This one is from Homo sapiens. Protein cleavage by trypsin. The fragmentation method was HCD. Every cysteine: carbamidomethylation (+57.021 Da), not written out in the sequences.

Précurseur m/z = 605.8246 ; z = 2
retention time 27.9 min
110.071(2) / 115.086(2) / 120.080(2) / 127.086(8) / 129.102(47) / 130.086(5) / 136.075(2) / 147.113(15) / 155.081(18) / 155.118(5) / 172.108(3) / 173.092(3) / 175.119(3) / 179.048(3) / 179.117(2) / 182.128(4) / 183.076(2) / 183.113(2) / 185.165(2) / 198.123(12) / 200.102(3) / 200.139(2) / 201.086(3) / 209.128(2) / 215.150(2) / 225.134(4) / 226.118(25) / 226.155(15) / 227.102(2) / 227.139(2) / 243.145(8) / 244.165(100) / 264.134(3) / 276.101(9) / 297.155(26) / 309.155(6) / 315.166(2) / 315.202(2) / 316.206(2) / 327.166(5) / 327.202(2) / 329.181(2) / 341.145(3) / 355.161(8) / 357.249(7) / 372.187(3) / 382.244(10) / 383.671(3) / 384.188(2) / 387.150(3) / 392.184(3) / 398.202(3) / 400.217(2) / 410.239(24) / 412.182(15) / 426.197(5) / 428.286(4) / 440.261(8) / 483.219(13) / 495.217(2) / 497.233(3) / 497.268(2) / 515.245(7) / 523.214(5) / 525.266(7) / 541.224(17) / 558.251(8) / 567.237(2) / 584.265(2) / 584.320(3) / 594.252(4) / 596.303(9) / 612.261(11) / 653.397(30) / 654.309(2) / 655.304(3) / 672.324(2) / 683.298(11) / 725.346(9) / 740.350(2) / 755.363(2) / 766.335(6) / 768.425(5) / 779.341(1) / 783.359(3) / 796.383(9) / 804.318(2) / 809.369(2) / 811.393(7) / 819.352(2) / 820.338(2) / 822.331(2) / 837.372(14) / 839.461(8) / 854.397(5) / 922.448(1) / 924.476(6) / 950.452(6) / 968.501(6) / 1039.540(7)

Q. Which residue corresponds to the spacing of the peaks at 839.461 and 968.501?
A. A gap of 129.040 fits glutamate (E), residue mass 129.043.

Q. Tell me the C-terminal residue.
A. Lysine (K)

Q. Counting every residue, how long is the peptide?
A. Length: 11 residues.

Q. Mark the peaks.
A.
ion	m/z
y1 +K	147.11
y2 +P	244.17
y3 +I	357.25
y4 +A	428.29
y6 +PQ	653.40
y6++	327.20
y7 +D	768.43
y8 +A	839.46
y9 +E	968.50
y10 +A	1039.54
b1 +(carb)-K	172.11
b2 +A	243.15
b3 +E	372.19
b5 +AD	558.25
b6 +P	655.30
b7 +Q	783.36
b7++	392.18
b8 +A	854.40
y1-H2O	129.10
y1-NH3	130.09
y2-H2O	226.16
y2-NH3	227.14
b2-H2O	225.13
b2-NH3	226.12
b3-NH3	355.16
b4-NH3	426.20
b5-NH3	541.22
b7-NH3	766.34
b7-NH3++	383.67
b8-NH3	837.37
b9-NH3	950.45
a2	215.15
a7	755.36
int(AE-CO)	173.09
int(AE-H2O)	183.08
int(QA)	200.10
int(AE)	201.09
int(PQA)	297.16
int(DPQ)	341.15
int(AEAD)	387.15
int(PQAI)	410.24
int(ADPQ)	412.18

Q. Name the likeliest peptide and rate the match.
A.
1. (carb)-KAEADPQAIPK [confident, 99%]

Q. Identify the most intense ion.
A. The annotation at m/z 244.165 is y2, which stands for the last 2 residues (PK), charge 1+.